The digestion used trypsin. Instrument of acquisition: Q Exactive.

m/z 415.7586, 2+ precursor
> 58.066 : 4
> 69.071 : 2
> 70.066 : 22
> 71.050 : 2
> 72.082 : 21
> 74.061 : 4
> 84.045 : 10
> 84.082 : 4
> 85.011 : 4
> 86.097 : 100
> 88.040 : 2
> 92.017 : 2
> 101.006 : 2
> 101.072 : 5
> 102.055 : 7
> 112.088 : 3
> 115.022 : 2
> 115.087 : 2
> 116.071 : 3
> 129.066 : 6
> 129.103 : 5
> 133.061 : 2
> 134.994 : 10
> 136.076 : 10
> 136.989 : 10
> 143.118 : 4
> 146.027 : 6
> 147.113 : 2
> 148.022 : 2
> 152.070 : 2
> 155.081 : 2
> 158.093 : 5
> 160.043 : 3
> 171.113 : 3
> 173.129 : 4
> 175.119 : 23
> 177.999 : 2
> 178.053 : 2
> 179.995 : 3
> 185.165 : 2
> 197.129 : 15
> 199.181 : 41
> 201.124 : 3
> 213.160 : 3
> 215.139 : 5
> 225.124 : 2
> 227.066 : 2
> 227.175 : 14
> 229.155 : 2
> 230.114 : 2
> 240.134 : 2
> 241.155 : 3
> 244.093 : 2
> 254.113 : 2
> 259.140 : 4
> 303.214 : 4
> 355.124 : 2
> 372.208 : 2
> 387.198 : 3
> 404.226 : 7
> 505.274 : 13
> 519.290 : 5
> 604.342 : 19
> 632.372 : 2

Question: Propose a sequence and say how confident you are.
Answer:
#1 LIVTGATR [98%]

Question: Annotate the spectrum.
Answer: Imm-V = 72.082, Imm-T = 74.061, Imm-L/I = 86.097, int. GA-CO = 101.072, Imm-R-NH3 = 112.088, int. GA = 129.066, y1-NH3 = 158.093, int. VT-CO = 173.129, y1 = 175.119, int. IV-CO = 185.165, a2 = 199.181, int. VT = 201.124, int. IV = 213.160, b2 = 227.175, int. TGA = 230.114, y2-NH3 = 259.140, y4-NH3 = 387.198, y4 = 404.226, y5 = 505.274, y6 = 604.342

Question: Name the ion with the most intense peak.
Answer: The peak at m/z 86.097 is the ion Imm-L/I, which here means the immonium ion of leucine or isoleucine.